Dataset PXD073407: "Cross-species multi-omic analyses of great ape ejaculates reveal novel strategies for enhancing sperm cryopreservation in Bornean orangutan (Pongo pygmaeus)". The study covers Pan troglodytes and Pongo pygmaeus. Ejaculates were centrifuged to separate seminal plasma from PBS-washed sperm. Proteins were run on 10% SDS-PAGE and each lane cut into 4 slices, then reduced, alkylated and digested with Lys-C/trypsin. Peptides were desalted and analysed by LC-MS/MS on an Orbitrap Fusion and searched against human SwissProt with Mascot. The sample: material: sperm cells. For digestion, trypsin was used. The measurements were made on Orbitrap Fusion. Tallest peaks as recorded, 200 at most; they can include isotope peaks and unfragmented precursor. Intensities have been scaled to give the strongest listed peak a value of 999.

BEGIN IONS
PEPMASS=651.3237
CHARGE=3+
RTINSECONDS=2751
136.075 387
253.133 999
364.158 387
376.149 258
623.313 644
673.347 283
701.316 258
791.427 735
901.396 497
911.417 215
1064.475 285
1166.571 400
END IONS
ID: KHSLPDLPYDYGALEPH
Confidence in the match: strong, 90%
Competing matches: none
PTMs: none
Elemental formula: C90H130N22O27
Monoisotopic mass: 1950.9476 Da
Precursor error: +0.9 ppm
Intensity explained: 86%
Bond coverage: 6 of 16
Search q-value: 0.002
Measured neutral mass: 1950.949 Da
Order not fixed by the main ion series: K1-L7, G12-E15, P16-H17
Peak assignments:
ion	m/z
y2	253.133
y6	623.313
y8	901.396
y9	1064.475
b7	791.427
b10	1166.571
y3-H2O	364.158
int(PYD)	376.149
Imm-Y	136.075